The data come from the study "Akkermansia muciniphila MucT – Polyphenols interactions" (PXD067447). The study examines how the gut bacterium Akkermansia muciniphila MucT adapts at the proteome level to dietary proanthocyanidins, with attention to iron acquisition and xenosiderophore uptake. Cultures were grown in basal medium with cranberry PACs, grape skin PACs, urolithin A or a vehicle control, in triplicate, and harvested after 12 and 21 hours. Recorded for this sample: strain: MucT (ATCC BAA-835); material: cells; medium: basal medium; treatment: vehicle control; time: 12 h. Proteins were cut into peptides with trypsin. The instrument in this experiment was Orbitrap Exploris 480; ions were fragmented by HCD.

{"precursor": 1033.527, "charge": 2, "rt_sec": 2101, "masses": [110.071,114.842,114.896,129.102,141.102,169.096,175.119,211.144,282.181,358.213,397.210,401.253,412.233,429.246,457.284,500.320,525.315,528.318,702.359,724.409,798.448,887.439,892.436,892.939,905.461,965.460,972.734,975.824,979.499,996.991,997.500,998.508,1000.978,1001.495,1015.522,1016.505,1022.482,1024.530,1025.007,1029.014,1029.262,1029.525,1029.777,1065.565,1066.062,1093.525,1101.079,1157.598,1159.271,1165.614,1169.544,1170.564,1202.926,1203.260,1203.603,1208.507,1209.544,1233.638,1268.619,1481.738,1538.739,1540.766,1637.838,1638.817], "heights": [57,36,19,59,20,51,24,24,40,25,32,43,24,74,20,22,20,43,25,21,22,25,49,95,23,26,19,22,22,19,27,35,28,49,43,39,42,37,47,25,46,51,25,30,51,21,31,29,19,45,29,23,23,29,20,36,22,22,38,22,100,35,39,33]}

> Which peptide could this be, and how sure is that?
APIFVGGGVVFGPRPCDYSK
Reliability: 0.99

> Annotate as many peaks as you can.
129.10	y1-H2O
141.10	a2
169.10	b2
282.18	b3
358.21	int. PIF
397.21	y3
401.25	a4
429.25	b4
457.28	int. PIFV
528.32	b5
798.45	b9
892.94	y17^2
965.46	y8
1022.48	y9
1024.53	prec-H2O^2
1025.01	prec-NH3^2
1169.54	y10
1268.62	y11
1481.74	y14
1538.74	y15
1637.84	y16

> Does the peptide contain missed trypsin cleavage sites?
The peptide contains none.

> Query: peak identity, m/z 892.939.
The peak at m/z 892.939 is assigned to y17^2, which represents the last 17 residues (FVGGGVVFGPRPCDYSK), charge 2+.

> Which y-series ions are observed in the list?
y3, y8, y9, y10, y11, y14, y15, y16 and y17.